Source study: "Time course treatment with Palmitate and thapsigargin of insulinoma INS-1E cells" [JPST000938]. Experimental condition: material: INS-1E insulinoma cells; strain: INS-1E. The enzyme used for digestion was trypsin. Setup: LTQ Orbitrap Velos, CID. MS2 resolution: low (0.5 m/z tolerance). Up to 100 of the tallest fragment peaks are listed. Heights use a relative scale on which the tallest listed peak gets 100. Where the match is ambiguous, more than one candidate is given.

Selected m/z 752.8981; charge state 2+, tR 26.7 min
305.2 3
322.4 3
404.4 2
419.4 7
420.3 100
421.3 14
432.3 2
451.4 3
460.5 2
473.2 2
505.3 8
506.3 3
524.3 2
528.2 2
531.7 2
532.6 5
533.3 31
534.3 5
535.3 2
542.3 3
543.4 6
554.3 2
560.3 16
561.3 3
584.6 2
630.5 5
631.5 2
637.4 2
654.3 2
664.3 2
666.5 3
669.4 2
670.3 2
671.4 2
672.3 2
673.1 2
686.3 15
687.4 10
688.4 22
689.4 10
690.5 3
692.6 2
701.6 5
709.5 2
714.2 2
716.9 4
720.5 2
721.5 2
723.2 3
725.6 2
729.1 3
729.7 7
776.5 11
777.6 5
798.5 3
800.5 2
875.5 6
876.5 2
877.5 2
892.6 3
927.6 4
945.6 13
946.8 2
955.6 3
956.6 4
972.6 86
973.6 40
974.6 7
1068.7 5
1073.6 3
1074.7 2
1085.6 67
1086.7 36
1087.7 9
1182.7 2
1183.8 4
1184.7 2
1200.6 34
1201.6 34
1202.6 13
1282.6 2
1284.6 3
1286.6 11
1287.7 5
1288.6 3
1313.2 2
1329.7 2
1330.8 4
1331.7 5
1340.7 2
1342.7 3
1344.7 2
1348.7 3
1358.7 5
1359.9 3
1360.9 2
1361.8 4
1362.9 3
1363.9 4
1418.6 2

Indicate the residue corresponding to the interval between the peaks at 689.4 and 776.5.
The interval measures 87.1 and matches serine (S), residue mass 87.0.

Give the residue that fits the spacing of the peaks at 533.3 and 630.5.
Peak-to-peak difference 97.2; matches proline (P), residue mass 97.1.

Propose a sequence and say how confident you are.
[iTRAQ8plex]-DLPVSEQQER (confidence 99%)

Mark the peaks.
420.3	b1
421.3	b1 iso1
432.3	y3
505.3	a2
533.3	b2
534.3	b2 iso1
542.3	y4-18
560.3	y4
561.3	y4 iso1
630.5	b3
631.5	b3 iso1
671.4	y5-18
689.4	y5
690.5	y5 iso1
701.6	a4
776.5	y6
777.6	y6 iso1
798.5	b5-18
875.5	y7
876.5	y7 iso1
927.6	b6-18
945.6	b6
946.8	b6 iso1
955.6	y8-17
972.6	y8
973.6	y8 iso1
1068.7	y9-17
1073.6	b7
1074.7	b7 iso1
1085.6	y9
1086.7	y9 iso1
1183.8	b8-18
1330.8	b9